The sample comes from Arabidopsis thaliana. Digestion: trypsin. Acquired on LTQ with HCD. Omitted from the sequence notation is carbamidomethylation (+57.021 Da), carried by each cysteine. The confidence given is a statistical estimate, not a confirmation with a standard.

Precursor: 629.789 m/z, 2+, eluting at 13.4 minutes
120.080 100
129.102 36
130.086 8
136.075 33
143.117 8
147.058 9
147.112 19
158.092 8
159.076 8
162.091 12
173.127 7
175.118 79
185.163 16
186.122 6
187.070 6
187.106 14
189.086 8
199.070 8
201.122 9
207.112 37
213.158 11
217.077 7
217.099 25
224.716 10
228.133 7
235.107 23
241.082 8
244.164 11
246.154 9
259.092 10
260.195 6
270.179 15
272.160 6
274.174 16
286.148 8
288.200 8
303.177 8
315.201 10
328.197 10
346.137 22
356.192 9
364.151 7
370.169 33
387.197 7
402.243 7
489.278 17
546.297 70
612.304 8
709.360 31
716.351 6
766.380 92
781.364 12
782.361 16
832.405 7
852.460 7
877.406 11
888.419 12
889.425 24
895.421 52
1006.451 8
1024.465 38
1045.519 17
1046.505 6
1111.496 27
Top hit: FSEEGYGSVQR (99%)
Modified residues: none
Backbone bonds with an ion: 10 of 10
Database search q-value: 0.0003
Observed mass: 1257.563 Da
Annotated peaks:
120.080 100 imm. F
129.102 36 unassigned
130.086 8 unassigned
136.075 33 imm. Y
143.117 8 unassigned
147.058 9 unassigned
147.112 19 unassigned
158.092 8 y1-NH3
159.076 8 internal EG-CO
162.091 12 unassigned
173.127 7 unassigned
175.118 79 y1
185.163 16 unassigned
186.122 6 unassigned
187.070 6 internal EG
187.106 14 internal SV
189.086 8 unassigned
199.070 8 unassigned
201.122 9 unassigned
207.112 37 a2
213.158 11 unassigned
217.077 7 unassigned
217.099 25 b2-H2O
224.716 10 unassigned
228.133 7 internal VQ
235.107 23 b2
241.082 8 internal EE-H2O
244.164 11 unassigned
246.154 9 unassigned
259.092 10 internal EE
260.195 6 unassigned
270.179 15 unassigned
272.160 6 unassigned
274.174 16 unassigned
286.148 8 y2-NH3
288.200 8 unassigned
303.177 8 y2
315.201 10 unassigned
328.197 10 unassigned
346.137 22 b3-H2O
356.192 9 unassigned
364.151 7 b3
370.169 33 unassigned
387.197 7 unassigned
402.243 7 y3
489.278 17 y4
546.297 70 y5
612.304 8 unassigned
709.360 31 y6
716.351 6 unassigned
766.380 92 y7
781.364 12 unassigned
782.361 16 unassigned
832.405 7 unassigned
852.460 7 unassigned
877.406 11 y8-H2O
888.419 12 unassigned
889.425 24 unassigned
895.421 52 y8
1006.451 8 y9-H2O
1024.465 38 y9
1045.519 17 unassigned
1046.505 6 unassigned
1111.496 27 y10